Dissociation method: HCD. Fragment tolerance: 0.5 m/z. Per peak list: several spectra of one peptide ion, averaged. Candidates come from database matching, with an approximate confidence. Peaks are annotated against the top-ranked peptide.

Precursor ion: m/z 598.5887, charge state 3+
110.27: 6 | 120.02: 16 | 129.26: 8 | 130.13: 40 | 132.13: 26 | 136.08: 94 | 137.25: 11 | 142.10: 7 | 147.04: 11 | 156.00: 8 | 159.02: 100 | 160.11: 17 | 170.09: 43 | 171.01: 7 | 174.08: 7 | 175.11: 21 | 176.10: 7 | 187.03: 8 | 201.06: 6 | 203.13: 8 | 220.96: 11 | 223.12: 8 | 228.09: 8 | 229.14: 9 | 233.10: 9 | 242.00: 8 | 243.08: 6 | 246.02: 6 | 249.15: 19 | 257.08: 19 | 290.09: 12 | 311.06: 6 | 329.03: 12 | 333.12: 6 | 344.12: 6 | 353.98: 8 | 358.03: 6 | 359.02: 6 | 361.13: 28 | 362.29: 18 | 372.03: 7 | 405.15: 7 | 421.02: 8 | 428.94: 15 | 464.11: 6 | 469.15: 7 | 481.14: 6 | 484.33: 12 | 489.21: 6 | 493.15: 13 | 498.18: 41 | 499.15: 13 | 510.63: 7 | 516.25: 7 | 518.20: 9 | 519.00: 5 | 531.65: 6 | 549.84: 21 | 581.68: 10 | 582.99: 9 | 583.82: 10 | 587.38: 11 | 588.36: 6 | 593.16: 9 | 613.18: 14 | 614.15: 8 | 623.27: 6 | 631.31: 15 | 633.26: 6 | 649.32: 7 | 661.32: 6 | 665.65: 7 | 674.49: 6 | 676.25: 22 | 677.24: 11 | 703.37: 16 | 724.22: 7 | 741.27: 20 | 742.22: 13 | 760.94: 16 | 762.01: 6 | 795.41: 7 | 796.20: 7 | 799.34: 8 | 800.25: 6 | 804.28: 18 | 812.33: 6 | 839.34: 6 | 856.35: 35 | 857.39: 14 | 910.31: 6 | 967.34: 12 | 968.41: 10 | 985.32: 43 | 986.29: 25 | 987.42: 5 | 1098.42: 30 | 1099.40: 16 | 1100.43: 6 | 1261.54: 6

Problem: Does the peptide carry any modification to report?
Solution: No, nothing to report.

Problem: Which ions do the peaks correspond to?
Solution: 175.11 -> y1 +R; 498.18 -> y3 +HW; 613.18 -> y4 +D; 741.27 -> y5 +Q; 856.35 -> y6 +D; 985.32 -> y7 +E; 493.15 -> y7++; 1098.42 -> y8 +L; 549.84 -> y8++; 1261.54 -> y9 +Y; 631.31 -> y9++; 703.37 -> y11++ +GS; 760.94 -> y12++ +D; 804.28 -> y13++ +S; 405.15 -> b7++; 344.12 -> y2-NH3; 481.14 -> y3-NH3; 724.22 -> y5-NH3; 839.34 -> y6-NH3; 967.34 -> y7-H2O; 484.33 -> y7-H2O++; 518.20 -> b9-H2O++; 246.02 -> a2; 361.13 -> y2 or a3; 136.08 -> Imm-Y; 159.02 -> Imm-W; 499.15 -> y3 iso1; 857.39 -> y6 iso1; 986.29 -> y7 iso1; 1099.40 -> y8 iso1

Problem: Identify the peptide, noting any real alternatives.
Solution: WSDGSYLEDQDHWR
Reliability: 0.99
Alternative assignments: none

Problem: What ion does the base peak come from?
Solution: The peak at m/z 159.02 is Imm-W: the immonium ion of tryptophan.